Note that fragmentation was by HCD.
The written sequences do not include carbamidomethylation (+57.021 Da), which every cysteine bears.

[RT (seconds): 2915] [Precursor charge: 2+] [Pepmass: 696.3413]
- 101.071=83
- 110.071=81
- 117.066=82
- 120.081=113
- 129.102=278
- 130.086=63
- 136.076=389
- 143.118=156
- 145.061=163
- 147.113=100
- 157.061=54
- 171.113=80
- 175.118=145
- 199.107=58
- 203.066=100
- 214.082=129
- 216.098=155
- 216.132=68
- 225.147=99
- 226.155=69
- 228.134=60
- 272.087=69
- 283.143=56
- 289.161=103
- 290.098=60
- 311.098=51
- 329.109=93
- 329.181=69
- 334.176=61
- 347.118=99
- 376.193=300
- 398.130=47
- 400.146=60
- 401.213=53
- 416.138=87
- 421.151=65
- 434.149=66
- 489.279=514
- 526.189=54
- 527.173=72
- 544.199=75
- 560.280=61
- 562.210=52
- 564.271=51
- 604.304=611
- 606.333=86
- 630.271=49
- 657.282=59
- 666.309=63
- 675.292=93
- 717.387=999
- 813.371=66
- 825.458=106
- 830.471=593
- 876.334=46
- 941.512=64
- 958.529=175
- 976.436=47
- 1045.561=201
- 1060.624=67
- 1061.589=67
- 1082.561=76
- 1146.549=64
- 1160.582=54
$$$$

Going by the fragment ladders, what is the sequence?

Precursor m/z = 696.3413, charge = 2+, neutral mass = 1390.668 Da.

y series, read from the C-terminus, starting from water plus a proton (19.018):
y1 175.118: +156.100 = R
y2 289.161: +114.043 = N
y3 376.193: +87.032 = S
y4 489.279: +113.086 = L/I
y5 604.304: +115.025 = D
y6 717.387: +113.083 = L/I
y7 830.471: +113.084 = L/I
y8 958.529: +128.058 = Q
y9 1045.561: +87.032 = S
y10 1160.582: +115.021 = D
Mass difference, last y ion to MH+: 231.09 = residues left unassigned

For the b series, read from the N-terminus and start from a proton (1.007):
b2 145.061: +144.054 = a gap that fits G + S (order open)
b4 347.118: +202.057 = a gap that fits D + S (order open)
b5 434.149: +87.031 = S
b6 562.210: +128.061 = Q
b7 675.292: +113.082 = L/I

Joining the ladders at b 145.061 and y 1160.582: 87.04 = S

Together the steps give {144.054}SDSQLLDLSNR, with each open stretch written as its mass. Leu and Ile weigh the same, so both are written L.

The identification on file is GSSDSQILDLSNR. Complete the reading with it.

Gap 144.054 -> GS (144.053)
The whole peptide comes to 1390.669 Da, against 1390.668 measured.

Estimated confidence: high
Peaks accounted for: 175.118 (y1) | 289.161 (y2) | 376.193 (y3) | 489.279 (y4) | 604.304 (y5) | 717.387 (y6) | 830.471 (y7) | 958.529 (y8) | 1045.561 (y9) | 1160.582 (y10) | 145.061 (b2) | 347.118 (b4) | 434.149 (b5) | 562.210 (b6) | 675.292 (b7) | 214.082 (b3-H2O) | 329.109 (b4-H2O) | 416.138 (b5-H2O) | 544.199 (b6-H2O) | 657.282 (b7-H2O) | 117.066 (a2) | 203.066 (internal SD) | 216.098 (internal SQ) | 272.087 (internal SSD-H2O) | 290.098 (internal SSD) | 329.181 (internal SQI) | 101.071 (imm(Q))